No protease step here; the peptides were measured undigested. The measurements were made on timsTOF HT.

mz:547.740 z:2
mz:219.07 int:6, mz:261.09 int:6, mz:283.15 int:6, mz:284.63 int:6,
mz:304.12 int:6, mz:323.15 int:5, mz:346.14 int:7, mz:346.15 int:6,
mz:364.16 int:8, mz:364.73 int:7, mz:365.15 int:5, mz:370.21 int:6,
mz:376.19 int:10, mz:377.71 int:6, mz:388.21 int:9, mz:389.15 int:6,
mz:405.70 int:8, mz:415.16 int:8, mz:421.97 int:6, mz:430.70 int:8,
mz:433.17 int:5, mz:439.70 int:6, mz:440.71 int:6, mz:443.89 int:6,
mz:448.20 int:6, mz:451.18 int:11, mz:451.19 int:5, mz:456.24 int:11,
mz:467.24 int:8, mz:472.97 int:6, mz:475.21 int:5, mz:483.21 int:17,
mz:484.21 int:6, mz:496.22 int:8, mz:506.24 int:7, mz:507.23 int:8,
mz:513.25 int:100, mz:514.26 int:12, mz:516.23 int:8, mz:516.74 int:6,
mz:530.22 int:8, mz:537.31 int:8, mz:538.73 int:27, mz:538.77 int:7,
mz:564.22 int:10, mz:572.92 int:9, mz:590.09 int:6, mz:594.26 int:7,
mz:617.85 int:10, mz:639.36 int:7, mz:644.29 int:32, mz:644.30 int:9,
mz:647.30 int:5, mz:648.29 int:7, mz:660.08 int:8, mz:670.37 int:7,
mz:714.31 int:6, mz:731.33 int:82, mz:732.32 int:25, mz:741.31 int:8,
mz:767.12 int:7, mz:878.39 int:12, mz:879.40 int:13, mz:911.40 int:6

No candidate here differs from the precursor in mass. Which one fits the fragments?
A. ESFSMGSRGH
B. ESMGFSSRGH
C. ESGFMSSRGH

Candidate A, ESFSMGSRGH. Matching b and y ions: 9 for A, 4 for B and 4 for C.

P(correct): 99%
Identified fragments:
- b3-H2O, 346.14
- b3, 364.16
- y8-H2O^2+, 430.70
- b4-H2O, 433.17
- y8^2+, 439.70
- b4, 451.18
- y4, 456.24
- y9^2+, 483.21
- y5-NH3, 496.22
- y5, 513.25
- parent-H2O^2+, 538.73
- b5-H2O, 564.22
- y6, 644.29
- y7-NH3, 714.31
- y7, 731.33
- y8, 878.39
- y8 iso1, 879.40